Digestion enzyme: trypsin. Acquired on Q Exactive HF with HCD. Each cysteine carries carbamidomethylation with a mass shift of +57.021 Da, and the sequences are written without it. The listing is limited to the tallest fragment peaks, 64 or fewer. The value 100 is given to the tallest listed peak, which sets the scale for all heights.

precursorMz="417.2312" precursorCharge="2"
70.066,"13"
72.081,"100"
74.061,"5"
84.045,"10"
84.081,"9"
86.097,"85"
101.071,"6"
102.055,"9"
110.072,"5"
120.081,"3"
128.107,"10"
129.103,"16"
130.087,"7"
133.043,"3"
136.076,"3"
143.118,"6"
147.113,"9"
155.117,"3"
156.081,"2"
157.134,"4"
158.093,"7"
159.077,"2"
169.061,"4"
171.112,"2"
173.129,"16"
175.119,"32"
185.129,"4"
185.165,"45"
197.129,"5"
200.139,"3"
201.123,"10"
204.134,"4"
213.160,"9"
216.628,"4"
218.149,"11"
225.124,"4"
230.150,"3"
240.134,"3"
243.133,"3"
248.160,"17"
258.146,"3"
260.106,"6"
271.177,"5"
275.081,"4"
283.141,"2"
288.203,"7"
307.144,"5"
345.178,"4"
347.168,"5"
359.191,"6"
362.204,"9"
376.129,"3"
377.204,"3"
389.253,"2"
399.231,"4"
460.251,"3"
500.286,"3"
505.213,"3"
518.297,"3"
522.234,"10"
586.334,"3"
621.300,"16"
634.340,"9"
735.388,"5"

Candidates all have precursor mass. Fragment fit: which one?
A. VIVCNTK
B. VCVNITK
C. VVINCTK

Answer: A

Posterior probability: 99%
Peak annotations:
* 147.113 = y1
* 248.160 = y2
* 362.204 = y3
* 522.234 = y4
* 621.300 = y5
* 213.160 = b2
* 129.103 = y1-H2O
* 130.087 = y1-NH3
* 230.150 = y2-H2O
* 345.178 = y3-NH3
* 185.165 = a2
* 260.106 = internal-VC
* 275.081 = internal-CN
* 376.129 = internal-CNT
* 72.081 = imm. V
* 74.061 = imm. T
* 84.081 = imm. K-NH3
* 86.097 = imm. L/I
* 133.043 = imm. C(cam)